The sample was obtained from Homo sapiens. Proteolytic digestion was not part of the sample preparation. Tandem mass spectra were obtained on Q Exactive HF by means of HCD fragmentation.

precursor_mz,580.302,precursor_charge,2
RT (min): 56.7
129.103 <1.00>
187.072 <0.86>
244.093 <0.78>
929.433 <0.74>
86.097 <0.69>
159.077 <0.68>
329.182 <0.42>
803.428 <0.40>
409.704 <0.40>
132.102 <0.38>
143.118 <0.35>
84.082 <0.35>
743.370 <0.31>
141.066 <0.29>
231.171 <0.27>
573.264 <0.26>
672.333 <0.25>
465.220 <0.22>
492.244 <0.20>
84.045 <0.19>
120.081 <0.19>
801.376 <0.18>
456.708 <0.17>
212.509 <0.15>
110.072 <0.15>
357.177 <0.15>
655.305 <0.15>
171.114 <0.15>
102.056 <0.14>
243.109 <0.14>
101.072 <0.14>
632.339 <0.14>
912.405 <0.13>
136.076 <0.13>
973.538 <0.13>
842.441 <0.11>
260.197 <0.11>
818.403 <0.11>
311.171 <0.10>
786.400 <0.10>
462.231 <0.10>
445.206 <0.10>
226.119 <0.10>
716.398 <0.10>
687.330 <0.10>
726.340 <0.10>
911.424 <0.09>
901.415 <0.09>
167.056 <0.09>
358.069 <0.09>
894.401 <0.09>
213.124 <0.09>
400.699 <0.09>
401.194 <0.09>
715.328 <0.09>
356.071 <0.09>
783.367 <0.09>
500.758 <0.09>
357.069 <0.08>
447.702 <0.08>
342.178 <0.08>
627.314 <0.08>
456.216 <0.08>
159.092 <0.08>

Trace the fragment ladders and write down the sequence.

With a charge of 2+, the precursor at m/z 580.302 amounts to 1158.589 Da as a neutral molecule.

Stepping through the y ions from the C-terminus, beginning from water plus a proton (19.018):
y1 132.102: +113.084 = L/I
y2 231.171: +99.069 = V
y? 716.398: +485.227 = a gap, not read here
y? 803.428: +87.030 = S
y? 973.538: +170.110 = tentatively A + V, or G + L/I, order unknown
From the last y ion to the intact peptide (MH+): 186.06 = tentatively A + D, or E + G, order unknown

b ladder as read from the N-terminus, with a proton (1.007) as the base:
b? 187.072: +186.065 = tentatively W, or A + D, or E + G, order unknown
b? 244.093: +57.021 = G
b? 357.177: +113.084 = L/I
b? 687.330: +330.153 = a gap, not read here
b? 801.376: +114.046 = N
b? 929.433: +128.057 = Q
How far from the last b ion to MH+ minus water? 212.15 = tentatively L/I + V, order unknown

Across the two ladders, b 687.330 to the complement of y 716.398: 243.12 = tentatively D + K, or R + S, order unknown

These singly charged ions give only part of the sequence: <186.065>GLS<243.12>NQVL. Mass does not tell L from I, so L stands for either.

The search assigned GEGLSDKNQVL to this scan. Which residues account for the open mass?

Gap 186.065 -> GE (186.064)
Gap 243.12 -> DK (243.122)
Calculated mass 1158.588 Da; observed 1158.589 Da.

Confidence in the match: confident
Annotation: 84.05 = immonium E-H2O | 84.08 = immonium K-NH3 | 86.10 = immonium L/I | 101.07 = immonium Q | 102.06 = immonium E | 132.10 = y1+ | 143.12 = int GL-CO | 159.08 = a2+ | 171.11 = int GL | 187.07 = b2+ | 231.17 = y2+ | 243.11 = int NQ | 244.09 = b3+ | 329.18 = a4+ | 342.18 = int NQV | 357.18 = b4+ | 401.19 = b8++ | 445.21 = int SDKN | 456.22 = b9-H2O++ | 456.71 = b9-NH3++ | 465.22 = b9++ | 687.33 = b7+ | 716.40 = y6+ | 783.37 = b8-H2O+ | 786.40 = y7-NH3+ | 801.38 = b8+ | 803.43 = y7+ | 911.42 = b9-H2O+ | 912.41 = b9-NH3+ | 929.43 = b9+ | 973.54 = y9+